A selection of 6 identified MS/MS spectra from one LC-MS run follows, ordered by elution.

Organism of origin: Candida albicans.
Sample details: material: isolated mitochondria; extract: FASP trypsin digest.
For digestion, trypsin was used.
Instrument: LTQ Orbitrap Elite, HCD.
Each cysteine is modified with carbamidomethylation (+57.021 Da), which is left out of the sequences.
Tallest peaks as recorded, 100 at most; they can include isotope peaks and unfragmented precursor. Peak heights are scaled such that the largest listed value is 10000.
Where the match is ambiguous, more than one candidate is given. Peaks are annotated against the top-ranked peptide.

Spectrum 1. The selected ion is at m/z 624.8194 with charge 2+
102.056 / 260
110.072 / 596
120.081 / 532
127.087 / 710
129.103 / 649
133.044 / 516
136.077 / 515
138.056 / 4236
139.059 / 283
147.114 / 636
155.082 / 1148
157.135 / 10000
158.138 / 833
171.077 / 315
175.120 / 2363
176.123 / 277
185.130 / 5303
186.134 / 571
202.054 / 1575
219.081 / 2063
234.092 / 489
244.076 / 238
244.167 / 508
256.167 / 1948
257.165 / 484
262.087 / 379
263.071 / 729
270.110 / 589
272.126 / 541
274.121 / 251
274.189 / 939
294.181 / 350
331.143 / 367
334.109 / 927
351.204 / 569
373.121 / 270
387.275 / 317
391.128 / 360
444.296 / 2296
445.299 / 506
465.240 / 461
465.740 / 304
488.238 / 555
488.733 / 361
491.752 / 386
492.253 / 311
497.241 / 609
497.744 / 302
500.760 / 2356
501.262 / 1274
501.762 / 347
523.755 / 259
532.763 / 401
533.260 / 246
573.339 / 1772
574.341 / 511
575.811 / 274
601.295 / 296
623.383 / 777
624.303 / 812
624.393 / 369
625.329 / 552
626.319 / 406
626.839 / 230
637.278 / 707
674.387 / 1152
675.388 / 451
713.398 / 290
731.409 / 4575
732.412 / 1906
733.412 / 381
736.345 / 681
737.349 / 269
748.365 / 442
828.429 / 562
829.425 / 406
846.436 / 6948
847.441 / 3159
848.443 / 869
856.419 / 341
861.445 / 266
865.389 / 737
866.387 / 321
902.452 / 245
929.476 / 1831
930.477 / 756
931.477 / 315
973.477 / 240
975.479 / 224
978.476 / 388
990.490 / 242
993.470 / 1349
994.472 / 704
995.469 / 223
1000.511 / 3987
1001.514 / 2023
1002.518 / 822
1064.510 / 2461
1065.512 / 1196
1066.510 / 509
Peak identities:
175.120: y1 +R
274.189: y2 +V
387.275: y3 +L
444.296: y4 +G
573.339: y5 +E
674.387: y6 +T
731.409: y7 +G
846.436: y8 +D
993.470: y9 +M(+15.99)
497.241: y9++
1064.510: y10 +A
532.763: y10++
185.130: b2 +AI
256.167: b3 +A
257.165: y2-NH3
713.398: y7-H2O
828.429: y8-H2O
929.476: y9-CH4SO
465.240: y9-CH4SO++
488.238: y9-H2O++
1000.511: y10-CH4SO
500.760: y10-CH4SO++
523.755: y10-H2O++
157.135: a2
219.081: int(AM(+15.99))
263.071: int(M(+15.99)D)
334.109: int(AM(+15.99)D)
391.128: int(AM(+15.99)DG)
102.056: Imm-E
158.138: a2 iso1
176.123: y1 iso1
186.134: b2 iso1
445.299: y4 iso1
465.740: y9-CH4SO++ iso1
497.744: y9++ iso1
501.262: y10-CH4SO++ iso1
501.762: y10-CH4SO++ iso2
533.260: y10++ iso1
574.341: y5 iso1
675.388: y6 iso1
732.412: y7 iso1
733.412: y7 iso2
829.425: y8-H2O iso1
847.441: y8 iso1
848.443: y8 iso2
930.477: y9-CH4SO iso1
931.477: y9-CH4SO iso2
994.472: y9 iso1
995.469: y9 iso2
1001.514: y10-CH4SO iso1
1002.518: y10-CH4SO iso2
1065.512: y10 iso1
1066.510: y10 iso2
Proposed sequence: AIAM(+15.99)DGTEGLVR, probability 99%
Precursor error: +5.0 ppm | Source protein: ATP synthase subunit beta (ATP2, A0A1D8PKZ9) | Measured neutral mass: 1247.624 Da | Order taken from the database: A1-I2

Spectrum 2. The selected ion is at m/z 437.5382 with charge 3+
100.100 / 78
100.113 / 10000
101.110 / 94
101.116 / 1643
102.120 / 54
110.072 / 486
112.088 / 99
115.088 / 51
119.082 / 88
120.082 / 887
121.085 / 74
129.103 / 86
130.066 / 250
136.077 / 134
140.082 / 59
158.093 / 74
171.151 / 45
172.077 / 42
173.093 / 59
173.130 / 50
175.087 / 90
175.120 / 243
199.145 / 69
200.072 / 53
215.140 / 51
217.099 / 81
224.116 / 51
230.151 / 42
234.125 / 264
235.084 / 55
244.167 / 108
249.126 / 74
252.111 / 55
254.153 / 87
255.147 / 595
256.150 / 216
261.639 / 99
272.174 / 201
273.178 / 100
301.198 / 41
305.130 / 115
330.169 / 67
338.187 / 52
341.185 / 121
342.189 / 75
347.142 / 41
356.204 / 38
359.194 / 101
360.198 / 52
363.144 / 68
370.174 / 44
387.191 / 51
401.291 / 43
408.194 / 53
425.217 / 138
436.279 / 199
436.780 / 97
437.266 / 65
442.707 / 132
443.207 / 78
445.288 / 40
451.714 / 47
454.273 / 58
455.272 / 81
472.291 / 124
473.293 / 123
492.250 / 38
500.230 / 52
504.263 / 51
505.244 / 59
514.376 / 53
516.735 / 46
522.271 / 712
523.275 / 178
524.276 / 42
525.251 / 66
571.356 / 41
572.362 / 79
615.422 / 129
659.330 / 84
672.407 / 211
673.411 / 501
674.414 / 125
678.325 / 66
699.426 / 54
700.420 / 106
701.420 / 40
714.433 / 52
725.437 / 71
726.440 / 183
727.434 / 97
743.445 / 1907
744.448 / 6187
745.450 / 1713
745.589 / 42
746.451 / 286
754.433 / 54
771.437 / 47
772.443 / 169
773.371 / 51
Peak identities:
175.120: y1 +R
338.187: y2 +Y
425.217: y3 +S
522.271: y4 +P
261.639: y4++
659.330: y5 +H
330.169: y5++
773.371: y6 +N
387.191: y6++
451.714: y7++ +E
525.251: y8++ +F
158.093: y1-NH3
408.194: y3-NH3
504.263: y4-H2O
505.244: y4-NH3
442.707: y7-H2O++
516.735: y8-NH3++
234.125: a2
110.072: Imm-H
112.088: Imm-R-NH3
120.082: Imm-F
136.077: Imm-Y
121.085: Imm-F iso1
443.207: y7-H2O++ iso1
523.275: y4 iso1
524.276: y4 iso2
Proposed sequence: NFFENHPSYR, probability 90%
Precursor error: +6.7 ppm | Source protein: Vacuolar protein sorting-associated protein 1 (VPS1, A0A1D8PN45) | Measured neutral mass: 1309.593 Da | Order taken from the database: N1-F2

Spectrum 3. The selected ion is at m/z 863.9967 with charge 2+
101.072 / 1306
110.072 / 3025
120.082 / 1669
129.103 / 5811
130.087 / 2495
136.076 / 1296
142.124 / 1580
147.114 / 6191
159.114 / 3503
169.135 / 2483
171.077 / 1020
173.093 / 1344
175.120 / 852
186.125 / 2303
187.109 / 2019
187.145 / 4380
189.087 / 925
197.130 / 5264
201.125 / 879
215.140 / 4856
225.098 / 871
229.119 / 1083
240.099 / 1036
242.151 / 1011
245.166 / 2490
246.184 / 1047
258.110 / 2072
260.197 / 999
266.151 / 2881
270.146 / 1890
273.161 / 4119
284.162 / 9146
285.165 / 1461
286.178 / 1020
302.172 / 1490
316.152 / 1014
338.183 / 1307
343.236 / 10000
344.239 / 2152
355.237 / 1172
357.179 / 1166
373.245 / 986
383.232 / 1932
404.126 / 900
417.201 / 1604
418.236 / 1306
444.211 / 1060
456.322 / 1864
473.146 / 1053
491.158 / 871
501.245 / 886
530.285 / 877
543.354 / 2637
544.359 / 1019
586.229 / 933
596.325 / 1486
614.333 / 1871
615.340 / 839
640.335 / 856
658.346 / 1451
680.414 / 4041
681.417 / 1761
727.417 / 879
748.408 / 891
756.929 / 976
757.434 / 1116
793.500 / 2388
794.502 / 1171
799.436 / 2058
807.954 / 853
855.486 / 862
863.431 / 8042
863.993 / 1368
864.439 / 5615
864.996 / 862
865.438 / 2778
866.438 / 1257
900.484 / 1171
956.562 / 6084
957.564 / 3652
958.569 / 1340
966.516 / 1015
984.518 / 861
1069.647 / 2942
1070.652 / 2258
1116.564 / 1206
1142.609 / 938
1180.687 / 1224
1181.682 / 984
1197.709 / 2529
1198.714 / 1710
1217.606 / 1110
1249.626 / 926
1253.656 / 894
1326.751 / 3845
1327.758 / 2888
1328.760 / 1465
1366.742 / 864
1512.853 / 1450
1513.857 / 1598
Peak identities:
147.114: y1 +K
246.184: y2 +V
343.236: y3 +P
456.322: y4 +L
543.354: y5 +S
680.414: y6 +H
793.500: y7 +L
956.562: y8 +Y
1069.647: y9 +I
1197.709: y10 +Q
1326.751: y11 +E
1512.853: y13 +SV
756.929: y13++
215.140: b2 +IT
302.172: b3 +S
530.285: b5 +VE
658.346: b6 +Q
129.103: y1-H2O
130.087: y1-NH3
1180.687: y10-NH3
197.130: b2-H2O
284.162: b3-H2O
383.232: b4-H2O
640.335: b6-H2O
1253.656: b11-H2O
1366.742: b12-H2O
187.145: a2
855.486: precursor-NH3++
863.993: precursor++
159.114: int(SV-CO)
171.077: int(TS-H2O)
187.109: int(SV)
189.087: int(TS)
201.125: int(SL)
225.098: int(HS)
229.119: int(VE)
240.099: int(EQ-H2O)
242.151: int(QI)
258.110: int(EQ)
316.152: int(SVE)
338.183: int(LHS)
357.179: int(VEQ)
417.201: int(TSVE)
444.211: int(SVEQ)
501.245: int(YLHS)
101.072: Imm-Q
110.072: Imm-H
136.076: Imm-Y
285.165: b3-H2O iso1
344.239: y3 iso1
544.359: y5 iso1
681.417: y6 iso1
757.434: y13++ iso1
794.502: y7 iso1
957.564: y8 iso1
958.569: y8 iso2
1070.652: y9 iso1
1181.682: y10-NH3 iso1
1198.714: y10 iso1
1327.758: y11 iso1
1328.760: y11 iso2
1513.857: y13 iso1
Proposed sequence: ITSVEQIYLHSLPVK, probability 99%
Precursor error: +7.1 ppm | Source protein: Small ribosomal subunit protein uS5 (RPS21, Q5A900) | Measured neutral mass: 1725.979 Da | Order taken from the database: I1-T2

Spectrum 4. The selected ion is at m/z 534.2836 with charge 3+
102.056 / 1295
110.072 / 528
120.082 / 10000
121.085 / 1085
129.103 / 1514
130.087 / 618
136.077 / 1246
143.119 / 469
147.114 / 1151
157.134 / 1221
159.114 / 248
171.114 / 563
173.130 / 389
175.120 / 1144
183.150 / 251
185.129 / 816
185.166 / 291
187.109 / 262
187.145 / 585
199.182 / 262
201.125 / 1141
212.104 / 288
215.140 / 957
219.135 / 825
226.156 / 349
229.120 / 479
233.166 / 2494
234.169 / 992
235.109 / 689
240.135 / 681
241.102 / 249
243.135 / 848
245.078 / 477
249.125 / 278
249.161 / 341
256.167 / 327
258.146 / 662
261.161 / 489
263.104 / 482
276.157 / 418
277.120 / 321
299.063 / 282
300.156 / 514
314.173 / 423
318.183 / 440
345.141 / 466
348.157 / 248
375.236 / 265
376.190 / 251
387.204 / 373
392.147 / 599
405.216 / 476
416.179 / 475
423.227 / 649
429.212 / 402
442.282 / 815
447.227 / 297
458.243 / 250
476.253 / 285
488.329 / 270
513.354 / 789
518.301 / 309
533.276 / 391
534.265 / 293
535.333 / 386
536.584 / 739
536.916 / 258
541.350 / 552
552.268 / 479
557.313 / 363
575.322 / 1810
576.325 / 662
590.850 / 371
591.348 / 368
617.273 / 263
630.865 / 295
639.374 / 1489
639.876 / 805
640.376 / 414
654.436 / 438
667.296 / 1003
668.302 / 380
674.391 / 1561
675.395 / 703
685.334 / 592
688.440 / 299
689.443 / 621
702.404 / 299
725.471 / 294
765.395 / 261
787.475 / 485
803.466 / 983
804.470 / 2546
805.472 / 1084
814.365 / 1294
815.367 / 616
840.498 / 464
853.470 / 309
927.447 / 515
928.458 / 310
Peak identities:
147.114: y1 +K
276.157: y2 +E
423.227: y3 +F
552.268: y4 +E
667.296: y5 +D
814.365: y6 +F
927.447: y7 +L
226.156: b2 +KP
476.253: b4 +YS
575.322: b5 +V
674.391: b6 +V
787.475: b7 +L
129.103: y1-H2O
130.087: y1-NH3
258.146: y2-H2O
405.216: y3-H2O
458.243: b4-H2O
557.313: b5-H2O
348.157: int(PYS)
376.190: int(LFD)
392.147: int(FDE)
447.227: int(PYSV)
102.056: Imm-E
120.082: Imm-F
136.077: Imm-Y
121.085: Imm-F iso1
576.325: b5 iso1
668.302: y5 iso1
675.395: b6 iso1
815.367: y6 iso1
928.458: y7 iso1
Proposed sequence: KPYSVVLFDEFEK, probability 99%
Precursor error: +6.6 ppm | Source protein: Heat shock protein 78, mitochondrial (HSP78, Q96UX5) | Measured neutral mass: 1599.829 Da | Order taken from the database: K1-P2, Y3-S4

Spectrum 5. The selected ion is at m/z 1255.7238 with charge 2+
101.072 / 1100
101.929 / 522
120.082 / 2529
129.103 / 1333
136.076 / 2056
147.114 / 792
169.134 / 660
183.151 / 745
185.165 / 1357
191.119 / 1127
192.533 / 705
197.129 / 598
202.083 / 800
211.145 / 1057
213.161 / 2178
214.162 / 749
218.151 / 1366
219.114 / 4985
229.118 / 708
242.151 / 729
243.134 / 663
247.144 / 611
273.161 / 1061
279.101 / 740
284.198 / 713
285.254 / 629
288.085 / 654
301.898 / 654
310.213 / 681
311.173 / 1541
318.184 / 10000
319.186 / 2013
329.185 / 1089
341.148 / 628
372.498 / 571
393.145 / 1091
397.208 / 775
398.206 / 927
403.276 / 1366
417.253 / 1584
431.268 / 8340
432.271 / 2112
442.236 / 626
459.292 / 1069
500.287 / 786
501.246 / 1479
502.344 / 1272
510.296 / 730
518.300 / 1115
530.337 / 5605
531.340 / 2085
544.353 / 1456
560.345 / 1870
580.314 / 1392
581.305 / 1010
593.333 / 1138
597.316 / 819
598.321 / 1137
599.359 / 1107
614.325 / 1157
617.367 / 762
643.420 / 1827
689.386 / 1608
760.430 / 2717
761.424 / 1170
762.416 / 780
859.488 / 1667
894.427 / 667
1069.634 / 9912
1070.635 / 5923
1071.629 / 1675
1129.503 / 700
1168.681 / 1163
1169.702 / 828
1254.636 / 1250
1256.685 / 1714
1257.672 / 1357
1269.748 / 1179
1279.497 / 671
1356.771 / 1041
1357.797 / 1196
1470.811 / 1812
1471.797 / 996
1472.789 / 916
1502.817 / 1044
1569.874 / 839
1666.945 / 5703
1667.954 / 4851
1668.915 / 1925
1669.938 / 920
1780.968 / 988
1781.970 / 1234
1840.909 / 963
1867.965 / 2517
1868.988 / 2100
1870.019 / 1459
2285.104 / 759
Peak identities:
147.114: y1 +K
218.151: y2 +A
459.292: y4 +LQ
560.345: y5 +T
689.386: y6 +E
760.430: y7 +A
859.488: y8 +V
1069.634: y10 +PI
1168.681: y11 +V
1269.748: y12 +T
1356.771: y13 +S
1470.811: y14 +N
1569.874: y15 +V
1666.945: y16 +P
1780.968: y17 +N
219.114: b2 +AF
318.184: b3 +V
431.268: b4 +L
530.337: b5 +V
643.420: b6 +I
129.103: y1-H2O
329.185: y3-NH3
191.119: a2
502.344: a5
169.134: int(PV-CO)
183.151: int(PI-CO)
185.165: int(VL-CO)
197.129: int(PV)
202.083: int(SN)
211.145: int(PI)
213.161: int(VL)
242.151: int(LQ)
247.144: int(FV)
284.198: int(IVA)
310.213: int(VPI)
311.173: int(NPV)
398.206: int(SNPV)
510.296: int(PIVAE)
598.321: int(PVNSTV)
101.072: Imm-Q
120.082: Imm-F
214.162: int(VL) iso1
319.186: b3 iso1
432.271: b4 iso1
531.340: b5 iso1
1070.635: y10 iso1
1071.629: y10 iso2
1667.954: y16 iso1
1781.970: y17 iso1
Proposed sequence: AFVLVISNPVNSTVPIVAETLQAK, probability 99%
Precursor error: +7.0 ppm | Source protein: Malate dehydrogenase, cytoplasmic (MDH1, P83778) | Measured neutral mass: 2509.433 Da | Order taken from the database: A1-F2, P15-I16, L21-Q22

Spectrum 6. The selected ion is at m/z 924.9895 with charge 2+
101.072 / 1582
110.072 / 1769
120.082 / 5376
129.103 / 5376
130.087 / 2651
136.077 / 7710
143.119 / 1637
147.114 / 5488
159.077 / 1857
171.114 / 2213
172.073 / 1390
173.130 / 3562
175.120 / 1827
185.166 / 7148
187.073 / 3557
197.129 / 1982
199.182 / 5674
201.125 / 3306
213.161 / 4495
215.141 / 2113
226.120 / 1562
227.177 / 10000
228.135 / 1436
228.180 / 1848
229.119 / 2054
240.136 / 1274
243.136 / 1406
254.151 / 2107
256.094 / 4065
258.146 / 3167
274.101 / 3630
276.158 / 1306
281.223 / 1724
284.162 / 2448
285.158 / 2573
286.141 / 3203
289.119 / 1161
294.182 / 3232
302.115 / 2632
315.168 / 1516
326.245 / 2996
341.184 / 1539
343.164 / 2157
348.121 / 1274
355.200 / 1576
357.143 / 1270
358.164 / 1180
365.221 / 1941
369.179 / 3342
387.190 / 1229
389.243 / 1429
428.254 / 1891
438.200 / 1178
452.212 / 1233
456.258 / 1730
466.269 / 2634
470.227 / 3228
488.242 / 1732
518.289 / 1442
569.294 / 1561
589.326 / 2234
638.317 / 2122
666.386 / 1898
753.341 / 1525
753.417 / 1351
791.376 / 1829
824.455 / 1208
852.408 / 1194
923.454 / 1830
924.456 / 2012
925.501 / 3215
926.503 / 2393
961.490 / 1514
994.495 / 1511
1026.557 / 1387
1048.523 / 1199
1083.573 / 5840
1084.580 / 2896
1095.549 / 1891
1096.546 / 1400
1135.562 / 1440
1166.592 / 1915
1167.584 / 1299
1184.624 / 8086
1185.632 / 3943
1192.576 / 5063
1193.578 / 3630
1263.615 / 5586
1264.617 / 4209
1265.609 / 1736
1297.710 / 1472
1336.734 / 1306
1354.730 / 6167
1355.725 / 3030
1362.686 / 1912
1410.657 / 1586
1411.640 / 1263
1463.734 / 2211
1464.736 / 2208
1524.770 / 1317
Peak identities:
147.114: y1 +K
638.317: y5
753.341: y6 +D
852.408: y7 +V
994.495: y9 +AA
1095.549: y10 +T
1166.592: y11 +A
1410.657: y13 +DE
227.177: b2 +IL
326.245: b3 +V
129.103: y1-H2O
130.087: y1-NH3
199.182: a2
101.072: Imm-Q
120.082: Imm-F
228.180: b2 iso1
1096.546: y10 iso1
Proposed sequence: ILVLDEATAAVDFQTDK, probability 99%
Precursor error: +6.9 ppm | Source protein: Multiple drug resistance-associated protein-like transporter 1 (MLT1, Q5A762) | Measured neutral mass: 1847.964 Da | Order taken from the database: D5-E6, F13-D16